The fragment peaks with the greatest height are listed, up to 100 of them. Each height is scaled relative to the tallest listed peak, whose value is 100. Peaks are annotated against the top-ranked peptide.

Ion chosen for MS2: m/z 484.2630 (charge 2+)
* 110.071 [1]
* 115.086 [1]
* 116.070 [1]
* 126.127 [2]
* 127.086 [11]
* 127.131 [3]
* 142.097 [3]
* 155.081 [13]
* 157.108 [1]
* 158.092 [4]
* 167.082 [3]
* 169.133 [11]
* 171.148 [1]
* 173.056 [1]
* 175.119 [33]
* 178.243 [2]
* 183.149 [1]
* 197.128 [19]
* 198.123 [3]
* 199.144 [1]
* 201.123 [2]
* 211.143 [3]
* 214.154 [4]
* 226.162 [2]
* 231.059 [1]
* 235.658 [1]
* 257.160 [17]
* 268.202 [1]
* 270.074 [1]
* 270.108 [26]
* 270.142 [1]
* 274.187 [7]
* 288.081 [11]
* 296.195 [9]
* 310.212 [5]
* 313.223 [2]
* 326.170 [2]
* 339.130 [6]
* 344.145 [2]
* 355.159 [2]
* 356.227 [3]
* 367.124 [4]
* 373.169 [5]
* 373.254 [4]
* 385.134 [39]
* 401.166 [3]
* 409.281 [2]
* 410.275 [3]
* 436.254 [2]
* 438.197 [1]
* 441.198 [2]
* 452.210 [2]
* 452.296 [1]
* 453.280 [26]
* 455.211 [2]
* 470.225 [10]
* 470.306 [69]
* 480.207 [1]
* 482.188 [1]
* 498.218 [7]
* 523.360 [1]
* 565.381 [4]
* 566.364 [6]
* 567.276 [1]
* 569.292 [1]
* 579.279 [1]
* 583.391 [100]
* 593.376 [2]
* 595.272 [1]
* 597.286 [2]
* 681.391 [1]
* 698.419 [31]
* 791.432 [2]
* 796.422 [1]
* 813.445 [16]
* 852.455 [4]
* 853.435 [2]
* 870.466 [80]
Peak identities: 583.391 y5, 870.466 y8, 470.306 y4, 385.134 b4, 175.119 y1, 698.419 y6, 453.280 y4-NH3, 270.108 b3, 197.128 internal PV, 257.160 y2-NH3, 813.445 y7, 155.081 b2, 169.133 internal PV-CO, 288.081 internal GDD, 127.086 a2, 470.225 a5, 296.195 internal PVV, 274.187 y2, 498.218 b5, 566.364 y5-NH3, 310.212 internal LPV, 367.124 b4-H2O, 373.254 y3, 852.455 y8-H2O, 158.092 y1-NH3, 356.227 y3-NH3, 401.166 internal GDDL, 211.143 internal LP, 409.281 internal LPVV, 344.145 internal DDL, 326.170 internal DLP, 441.198 internal DDLP, 853.435 y8-NH3, 595.272 b6, 157.108 y1-H2O, 452.296 y4-H2O, 796.422 y7-NH3, 681.391 y6-NH3, 199.144 internal VV, 235.658 y4 2+, 567.276 a6, 480.207 b5-H2O, 183.149 internal LP-CO, 231.059 internal DD, 171.148 internal VV-CO, 173.056 internal GD
Ranking:
  PGDDLPVVR (99%)
Elemental formula: C42H70N12O14
Theoretical neutral mass: 966.5134 Da
Mass error: -2.1 ppm
Intensity explained: 89%
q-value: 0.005
Observed mass: 966.511 Da
Cleavage: one end was not made by the enzyme

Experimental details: Origin (species): Actinosynnema pretiosum. Sample conditions: strain: ATCC 31280; material: mycelium cell lysate; genotype: wild type; extract: photoaffinity probe pull-down, streptavidin enrichment; tmt mix: dead-YNE control probe (126) and QG-YNE AP-3 probe (127). Enzymatic digestion was performed using trypsin. Spectra from Orbitrap Fusion Lumos, fragmentation method HCD.